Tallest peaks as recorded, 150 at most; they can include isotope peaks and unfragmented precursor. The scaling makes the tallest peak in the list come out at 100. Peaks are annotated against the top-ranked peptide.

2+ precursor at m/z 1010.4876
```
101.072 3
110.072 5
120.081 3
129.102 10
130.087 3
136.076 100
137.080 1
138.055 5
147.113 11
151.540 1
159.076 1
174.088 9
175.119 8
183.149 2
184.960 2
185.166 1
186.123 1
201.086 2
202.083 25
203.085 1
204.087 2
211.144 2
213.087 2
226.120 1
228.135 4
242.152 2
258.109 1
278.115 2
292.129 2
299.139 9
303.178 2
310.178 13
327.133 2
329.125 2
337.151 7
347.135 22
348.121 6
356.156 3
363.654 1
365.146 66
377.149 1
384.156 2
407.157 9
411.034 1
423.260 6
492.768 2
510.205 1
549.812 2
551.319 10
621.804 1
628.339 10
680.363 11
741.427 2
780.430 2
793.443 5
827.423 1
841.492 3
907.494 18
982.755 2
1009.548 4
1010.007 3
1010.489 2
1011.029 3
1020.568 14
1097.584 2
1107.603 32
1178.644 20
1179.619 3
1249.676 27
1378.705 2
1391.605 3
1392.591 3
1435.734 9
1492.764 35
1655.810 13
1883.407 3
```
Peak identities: 147.113 is y1+; 310.178 is y2+; 423.260 is y3+; 551.319 is y4+; 680.363 is y5+; 793.443 is y6+; 907.494 is y7+; 1020.568 is y8+; 1107.603 is y9+; 1178.644 is y10+; 1249.676 is y11+; 1378.705 is y12+; 1435.734 is y13+; 1492.764 is y14+; 1655.810 is y15+; 202.083 is b2+; 365.146 is b3+; 129.102 is y1-H2O+; 130.087 is y1-NH3+; 347.135 is b3-H2O+; 348.121 is b3-NH3+; 510.205 is b4-H2O+; 174.088 is a2+; 337.151 is a3+; 1010.489 is parent++; 159.076 is internal AS; 201.086 is internal EA; 228.135 is internal LN; 242.152 is internal QL; 258.109 is internal EQ; 278.115 is internal YGG; 299.139 is internal YY-CO; 327.133 is internal YY; 384.156 is internal YYG; 407.157 is internal YGGE; 101.072 is Q immonium; 136.076 is Y immonium; 137.080 is Y immonium isotope; 203.085 is b2+ isotope
Match: NSYYGGEAASLNLEQLYK
Assignment confidence: 99%
Elemental formula: C90H134N22O31
Monoisotopic mass: 2018.9585 Da
Precursor mass error: +1.0 ppm
Protein: Rab GDP dissociation inhibitor (Tb03.48K5.180, Q582R7)
Neutral mass: 2018.961 Da
Stretches of unproven order: N1-S2

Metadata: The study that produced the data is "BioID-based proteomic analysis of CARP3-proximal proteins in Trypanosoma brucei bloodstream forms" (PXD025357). The material is from Trypanosoma brucei. Experimental condition: material: cells; time: bloodstream form. The digest was prepared with trypsin. Mass spectrometer used: Q Exactive. Multiply charged fragments may be listed at their singly charged m/z, since the data were charge-deconvoluted.